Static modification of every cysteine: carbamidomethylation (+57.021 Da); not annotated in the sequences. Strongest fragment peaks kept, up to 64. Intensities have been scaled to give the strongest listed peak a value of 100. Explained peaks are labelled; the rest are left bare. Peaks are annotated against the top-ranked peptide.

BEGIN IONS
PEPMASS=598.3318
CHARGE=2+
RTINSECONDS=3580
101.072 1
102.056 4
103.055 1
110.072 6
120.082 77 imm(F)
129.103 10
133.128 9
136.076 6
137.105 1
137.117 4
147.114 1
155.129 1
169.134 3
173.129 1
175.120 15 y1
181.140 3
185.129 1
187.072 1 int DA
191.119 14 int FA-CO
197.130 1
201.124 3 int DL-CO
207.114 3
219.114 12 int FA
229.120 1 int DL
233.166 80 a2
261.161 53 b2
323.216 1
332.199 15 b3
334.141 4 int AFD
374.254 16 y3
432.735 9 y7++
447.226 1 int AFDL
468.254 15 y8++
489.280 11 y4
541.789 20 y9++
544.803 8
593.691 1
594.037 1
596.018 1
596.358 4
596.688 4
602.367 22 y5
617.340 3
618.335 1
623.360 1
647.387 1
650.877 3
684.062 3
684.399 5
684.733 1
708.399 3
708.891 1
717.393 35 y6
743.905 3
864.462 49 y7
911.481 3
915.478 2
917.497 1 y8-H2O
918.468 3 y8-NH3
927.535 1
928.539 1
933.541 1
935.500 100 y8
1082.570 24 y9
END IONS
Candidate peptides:
1. IFAFDLDAKR 0.99
Formula: C56H86N14O15 | Theoretical neutral mass: 1194.6397 Da | Mass error: +7.8 ppm | Explained intensity: 83% | Cleavages seen: 8 of 9 | Protein's organism: Homo sapiens | Neutral mass: 1194.649 Da | Order taken from the database: A8-K9

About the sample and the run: Sample: Homo sapiens. Experimental condition: extract: whole proteome; method: triplex SILAC (light/medium/heavy), basic reversed-phase fractionation, Q Exactive; silac mix: light DMSO, medium lenalidomide 1 uM, heavy lenalidomide 10 uM; fraction: 22. The proteins were cleaved with trypsin. Precursors were fragmented using HCD.